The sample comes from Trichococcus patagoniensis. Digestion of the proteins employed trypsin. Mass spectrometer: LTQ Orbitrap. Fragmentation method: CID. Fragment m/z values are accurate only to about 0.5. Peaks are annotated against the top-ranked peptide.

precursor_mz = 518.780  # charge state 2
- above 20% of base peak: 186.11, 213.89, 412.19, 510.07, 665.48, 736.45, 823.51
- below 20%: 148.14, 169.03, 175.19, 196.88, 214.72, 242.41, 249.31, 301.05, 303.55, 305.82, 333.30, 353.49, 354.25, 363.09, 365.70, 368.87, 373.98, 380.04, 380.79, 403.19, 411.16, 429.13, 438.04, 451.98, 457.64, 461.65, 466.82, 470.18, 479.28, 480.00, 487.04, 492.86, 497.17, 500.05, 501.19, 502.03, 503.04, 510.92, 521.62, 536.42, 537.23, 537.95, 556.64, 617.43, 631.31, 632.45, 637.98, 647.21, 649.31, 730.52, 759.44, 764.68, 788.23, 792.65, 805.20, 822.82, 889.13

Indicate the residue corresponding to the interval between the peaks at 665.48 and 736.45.
For a gap of 70.97, the match is alanine (A), with residue mass 71.04.

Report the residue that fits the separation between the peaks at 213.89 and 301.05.
They sit 87.16 apart, and that matches serine (S) (residue mass 87.03).

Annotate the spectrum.
175.19: y1; 665.48: y6; 736.45: y7; 823.51: y8; 461.65: y9^2; 213.89: b2; 301.05: b3; 429.13: b5; 403.19: y8-H2O^2; 411.16: b5-H2O; 186.11: a2; 412.19: y8^2 or b5-NH3; 510.07: precursor-H2O^2

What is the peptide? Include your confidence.
NVSAGSFAKR (confident, 99%)

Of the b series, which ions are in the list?
b2, b3 and b5.

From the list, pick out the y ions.
y1, y6, y7, y8 and y9.